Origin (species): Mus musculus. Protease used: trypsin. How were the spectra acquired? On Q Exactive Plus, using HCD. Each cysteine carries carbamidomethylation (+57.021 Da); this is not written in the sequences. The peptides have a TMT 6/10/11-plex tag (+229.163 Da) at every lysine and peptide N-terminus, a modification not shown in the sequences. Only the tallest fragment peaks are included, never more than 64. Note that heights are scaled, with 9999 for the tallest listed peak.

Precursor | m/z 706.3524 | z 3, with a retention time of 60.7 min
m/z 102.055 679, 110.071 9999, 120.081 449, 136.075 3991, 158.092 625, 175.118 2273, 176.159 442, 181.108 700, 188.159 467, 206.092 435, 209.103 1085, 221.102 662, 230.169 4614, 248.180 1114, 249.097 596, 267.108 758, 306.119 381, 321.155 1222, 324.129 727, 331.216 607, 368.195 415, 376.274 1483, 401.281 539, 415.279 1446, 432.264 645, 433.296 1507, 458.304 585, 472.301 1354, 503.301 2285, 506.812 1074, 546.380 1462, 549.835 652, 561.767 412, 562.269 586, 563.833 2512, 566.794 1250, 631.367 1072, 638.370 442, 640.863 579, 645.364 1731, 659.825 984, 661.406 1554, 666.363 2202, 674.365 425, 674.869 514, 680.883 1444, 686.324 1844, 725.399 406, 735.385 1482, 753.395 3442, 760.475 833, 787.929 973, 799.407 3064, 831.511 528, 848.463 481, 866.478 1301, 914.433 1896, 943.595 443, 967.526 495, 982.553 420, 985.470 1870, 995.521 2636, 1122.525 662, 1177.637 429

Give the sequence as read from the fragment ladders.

The precursor, m/z 706.3524 with charge state 3+, has neutral mass 2116.035 Da.

Stepping through the y ions from the C-terminus, beginning from water plus a proton (19.018):
y1 175.118: +156.100 = R
y? 686.324: +511.206 = an unresolved gap
y? 799.407: +113.083 = L/I
y? 914.433: +115.026 = D
y? 985.470: +71.037 = A
y? 1122.525: +137.055 = H
Gap from the last y ion to MH+: 994.52 = an unresolved gap

The b-ion series, read from the N-terminus, with a start of 1.007 (one proton):
b1 331.216: +330.209 = T with the terminal +229.16
b2 432.264: +101.048 = T
b3 503.301: +71.037 = A
b4 666.363: +163.062 = Y
b5 753.395: +87.032 = S
b6 866.478: +113.083 = L/I
b7 995.521: +129.043 = E

So far the sequence reads TTAYSLEHADL<511.206>R, with masses in place of the unread parts. Leu and Ile weigh the same, so both are written L.

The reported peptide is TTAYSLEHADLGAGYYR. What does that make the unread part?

511.206: GAGYY, 511.207 by calculation
Its calculated mass is 2116.043 Da, and the precursor gives 2116.035.

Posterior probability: 0.99
Assigned peaks: y1 175.12 | y6 686.32 | y7 799.41 | y8 914.43 | y9 985.47 | y10 1122.53 | y10^2 561.77 | b1 331.22 | b2 432.26 | b3 503.30 | b4 666.36 | b5 753.40 | b6 866.48 | b7 995.52 | b8^2 566.79 | b10^2 659.83 | y1-NH3 158.09 | y2-NH3 321.16 | b5-H2O 735.39 | b6-H2O 848.46 | a4 638.37 | a5 725.40 | a7 967.53 | int HA-CO 181.11 | int HA 209.10 | int EH-H2O 249.10 | int EH 267.11 | int HAD 324.13 | imm. E 102.06 | imm. H 110.07 | imm. Y 136.08 | intact tag 230.17